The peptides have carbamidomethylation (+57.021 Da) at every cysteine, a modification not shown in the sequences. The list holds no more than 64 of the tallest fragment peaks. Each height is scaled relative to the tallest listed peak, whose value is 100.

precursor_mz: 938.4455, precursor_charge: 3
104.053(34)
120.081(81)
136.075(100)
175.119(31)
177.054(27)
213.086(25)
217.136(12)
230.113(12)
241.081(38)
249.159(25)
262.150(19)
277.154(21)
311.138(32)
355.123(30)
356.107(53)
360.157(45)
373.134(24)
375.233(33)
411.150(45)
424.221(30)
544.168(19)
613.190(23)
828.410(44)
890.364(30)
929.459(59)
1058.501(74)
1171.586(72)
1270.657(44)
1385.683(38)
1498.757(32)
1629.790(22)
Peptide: QEDMGSLFYLMLDVLETGCHVLSR
Assignment confidence: secure, 99%
Mods: only the fixed ones
Chemical formula: C122H193N31O39S3
Bonds covered: 12 of 23
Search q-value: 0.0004
Protein match: Fetuin-B (Fetub, Q9QX79)
Protein positions: 78-101
Fragment annotation: {"104.053": "Imm-M", "120.081": "Imm-F", "136.075": "Imm-Y", "175.119": "y1", "230.113": "a2", "241.081": "b2-NH3", "249.159": "int(YL-CO)", "262.150": "y2", "277.154": "int(YL)", "311.138": "int(FY)", "355.123": "b3-H2O", "356.107": "b3-NH3", "360.157": "int(MLD)", "373.134": "b3", "375.233": "y3", "424.221": "int(LFY)", "544.168": "b5-NH3", "828.410": "y7", "890.364": "b8-H2O", "929.459": "y8", "1058.501": "y9", "1171.586": "y10", "1270.657": "y11", "1385.683": "y12", "1498.757": "y13", "1629.790": "y14"}

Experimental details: Sample species: Rattus norvegicus. Sample conditions: method: nanoLC-MS/MS, data-dependent acquisition, label-free. Cleavage enzyme: trypsin.